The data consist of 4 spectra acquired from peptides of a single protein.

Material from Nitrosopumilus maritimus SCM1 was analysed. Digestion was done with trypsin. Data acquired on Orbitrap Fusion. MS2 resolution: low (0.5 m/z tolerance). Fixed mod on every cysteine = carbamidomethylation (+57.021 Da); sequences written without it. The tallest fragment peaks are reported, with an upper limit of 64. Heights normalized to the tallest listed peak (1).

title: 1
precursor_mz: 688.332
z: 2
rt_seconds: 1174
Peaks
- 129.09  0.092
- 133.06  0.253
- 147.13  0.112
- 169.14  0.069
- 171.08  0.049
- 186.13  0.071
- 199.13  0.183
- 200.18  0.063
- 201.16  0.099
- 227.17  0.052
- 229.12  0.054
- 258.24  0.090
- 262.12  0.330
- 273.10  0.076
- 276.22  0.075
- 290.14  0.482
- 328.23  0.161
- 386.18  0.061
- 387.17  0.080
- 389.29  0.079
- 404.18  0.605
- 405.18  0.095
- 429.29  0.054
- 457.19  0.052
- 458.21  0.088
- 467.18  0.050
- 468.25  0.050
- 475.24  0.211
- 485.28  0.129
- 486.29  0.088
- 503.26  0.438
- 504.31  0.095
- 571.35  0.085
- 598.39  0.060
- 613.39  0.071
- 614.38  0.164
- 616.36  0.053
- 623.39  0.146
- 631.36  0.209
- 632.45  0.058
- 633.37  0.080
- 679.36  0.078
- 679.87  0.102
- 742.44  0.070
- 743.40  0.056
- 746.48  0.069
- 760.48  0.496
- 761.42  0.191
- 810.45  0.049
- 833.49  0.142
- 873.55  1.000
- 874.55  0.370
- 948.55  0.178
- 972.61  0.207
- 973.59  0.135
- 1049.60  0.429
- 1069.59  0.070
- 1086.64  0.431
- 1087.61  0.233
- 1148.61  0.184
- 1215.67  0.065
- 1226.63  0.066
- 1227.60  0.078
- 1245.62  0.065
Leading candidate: CENVIEQNLEK
Probability correct: 99%
Peaks accounted for: 129.09 = y1-H2O, 133.06 = a1, 147.13 = y1, 258.24 = y2-H2O, 262.12 = a2, 273.10 = b2-NH3, 276.22 = y2, 290.14 = b2, 386.18 = b3-H2O, 387.17 = b3-NH3, 389.29 = y3, 404.18 = b3, 405.18 = b3 M+1, 475.24 = a4, 485.28 = b4-H2O or y4-H2O, 503.26 = b4 or y4, 598.39 = b5-H2O, 613.39 = y5-H2O, 614.38 = y5-NH3, 616.36 = b5, 631.36 = y5, 632.45 = y5 M+1, 679.36 = prec-H2O++, 742.44 = y6-H2O, 760.48 = y6, 761.42 = y6 M+1, 873.55 = y7, 874.55 = y7 M+1, 972.61 = y8, 973.59 = y8 M+1, 1069.59 = y9-NH3, 1086.64 = y9, 1087.61 = y9 M+1, 1215.67 = y10

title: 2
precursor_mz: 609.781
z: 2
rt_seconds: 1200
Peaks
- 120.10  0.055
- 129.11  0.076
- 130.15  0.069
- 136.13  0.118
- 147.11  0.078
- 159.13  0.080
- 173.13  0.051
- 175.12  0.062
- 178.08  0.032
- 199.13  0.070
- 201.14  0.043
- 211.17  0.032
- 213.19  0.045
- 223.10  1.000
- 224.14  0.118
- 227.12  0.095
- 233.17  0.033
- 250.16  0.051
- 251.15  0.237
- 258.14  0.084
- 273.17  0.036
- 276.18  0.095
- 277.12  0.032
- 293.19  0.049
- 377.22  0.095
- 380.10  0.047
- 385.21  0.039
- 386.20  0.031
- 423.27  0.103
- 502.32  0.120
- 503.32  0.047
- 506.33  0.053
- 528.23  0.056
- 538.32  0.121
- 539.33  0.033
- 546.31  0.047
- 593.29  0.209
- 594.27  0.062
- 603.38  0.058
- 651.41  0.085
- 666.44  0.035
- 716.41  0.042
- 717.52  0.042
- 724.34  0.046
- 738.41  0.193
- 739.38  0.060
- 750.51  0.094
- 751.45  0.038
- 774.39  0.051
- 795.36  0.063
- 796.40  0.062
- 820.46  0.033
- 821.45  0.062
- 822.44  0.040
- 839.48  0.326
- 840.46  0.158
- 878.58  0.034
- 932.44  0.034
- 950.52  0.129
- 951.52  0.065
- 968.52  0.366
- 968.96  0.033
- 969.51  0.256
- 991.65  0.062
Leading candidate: SYETSIDFEK
Probability correct: 99%
Peaks accounted for: 120.10 = F immonium, 129.11 = y1-H2O, 136.13 = Y immonium, 147.11 = y1, 223.10 = a2, 233.17 = b2-H2O, 251.15 = b2, 258.14 = y2-H2O, 276.18 = y2, 380.10 = b3, 423.27 = y3, 538.32 = y4, 539.33 = y4 M+1, 651.41 = y5, 738.41 = y6, 739.38 = y6 M+1, 796.40 = b7, 821.45 = y7-H2O, 839.48 = y7, 840.46 = y7 M+1, 950.52 = y8-H2O, 968.52 = y8

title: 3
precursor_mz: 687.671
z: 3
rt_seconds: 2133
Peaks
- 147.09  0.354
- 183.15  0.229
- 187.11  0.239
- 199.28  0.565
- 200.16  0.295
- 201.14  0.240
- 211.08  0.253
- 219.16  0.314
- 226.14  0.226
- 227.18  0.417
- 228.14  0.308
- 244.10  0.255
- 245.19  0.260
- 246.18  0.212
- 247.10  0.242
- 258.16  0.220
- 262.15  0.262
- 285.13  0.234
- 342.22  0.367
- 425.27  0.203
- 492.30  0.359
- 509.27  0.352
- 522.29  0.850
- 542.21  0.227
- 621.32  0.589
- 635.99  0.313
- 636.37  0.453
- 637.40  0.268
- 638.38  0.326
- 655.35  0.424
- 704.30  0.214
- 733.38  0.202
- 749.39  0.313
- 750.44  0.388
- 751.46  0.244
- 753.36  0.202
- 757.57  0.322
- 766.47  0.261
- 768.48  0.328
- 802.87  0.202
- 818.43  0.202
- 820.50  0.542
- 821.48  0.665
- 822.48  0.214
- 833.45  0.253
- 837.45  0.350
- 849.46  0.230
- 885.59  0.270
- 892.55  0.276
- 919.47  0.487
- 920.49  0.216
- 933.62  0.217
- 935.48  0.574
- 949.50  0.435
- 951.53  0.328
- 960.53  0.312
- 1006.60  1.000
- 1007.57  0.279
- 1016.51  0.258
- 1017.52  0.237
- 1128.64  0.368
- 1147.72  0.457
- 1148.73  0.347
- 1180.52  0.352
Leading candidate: IGEAGLNILNMDAQEETSR
Probability correct: 99%
Peaks accounted for: 244.10 = y2-H2O, 245.19 = y2-NH3, 262.15 = y2, 492.30 = y4, 621.32 = y5, 638.38 = b7-NH3 or y11-H2O++, 655.35 = b7, 704.30 = y12++, 749.39 = y6, 750.44 = b8-H2O, 768.48 = b8, 820.50 = y7, 935.48 = y8, 1180.52 = y10

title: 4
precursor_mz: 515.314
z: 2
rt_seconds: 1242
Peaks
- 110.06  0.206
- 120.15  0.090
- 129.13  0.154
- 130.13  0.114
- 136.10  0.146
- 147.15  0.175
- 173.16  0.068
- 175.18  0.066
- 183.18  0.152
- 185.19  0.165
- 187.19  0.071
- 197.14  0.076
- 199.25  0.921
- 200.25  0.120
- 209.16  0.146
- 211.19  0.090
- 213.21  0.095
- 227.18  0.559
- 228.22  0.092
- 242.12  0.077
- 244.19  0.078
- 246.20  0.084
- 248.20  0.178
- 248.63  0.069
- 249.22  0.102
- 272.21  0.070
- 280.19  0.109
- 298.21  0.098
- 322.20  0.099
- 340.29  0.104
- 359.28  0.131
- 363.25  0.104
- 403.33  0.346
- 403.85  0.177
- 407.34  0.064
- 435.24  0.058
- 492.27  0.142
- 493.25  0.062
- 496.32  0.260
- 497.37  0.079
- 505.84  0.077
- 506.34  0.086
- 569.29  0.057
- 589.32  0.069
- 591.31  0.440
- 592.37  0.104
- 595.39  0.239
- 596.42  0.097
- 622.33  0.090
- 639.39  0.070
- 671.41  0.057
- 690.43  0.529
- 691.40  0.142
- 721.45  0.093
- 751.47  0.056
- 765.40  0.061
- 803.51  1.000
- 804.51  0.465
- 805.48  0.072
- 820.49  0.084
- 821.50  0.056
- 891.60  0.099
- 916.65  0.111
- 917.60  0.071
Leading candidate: IIIVVEDTK
Probability correct: 99%
Peaks accounted for: 129.13 = y1-H2O, 147.15 = y1, 199.25 = a2, 209.16 = b2-H2O, 227.18 = b2, 248.20 = y2, 322.20 = b3-H2O, 340.29 = b3, 363.25 = y3, 492.27 = y4, 493.25 = y4 M+1, 506.34 = prec-H2O++, 591.31 = y5, 592.37 = y5 M+1, 639.39 = a6, 690.43 = y6, 691.40 = y6 M+1, 803.51 = y7, 804.51 = y7 M+1, 916.65 = y8, 917.60 = y8 M+1

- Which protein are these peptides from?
  Aspartate/glutamate/uridylate kinase (Nmar_0193, A9A1W8).

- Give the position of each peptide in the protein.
  CENVIEQNLEK (96-106), SYETSIDFEK (231-240), IGEAGLNILNMDAQEETSR (424-442), IIIVVEDTK (443-451).

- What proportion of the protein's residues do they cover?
  49 of the 471 residues, or 10%.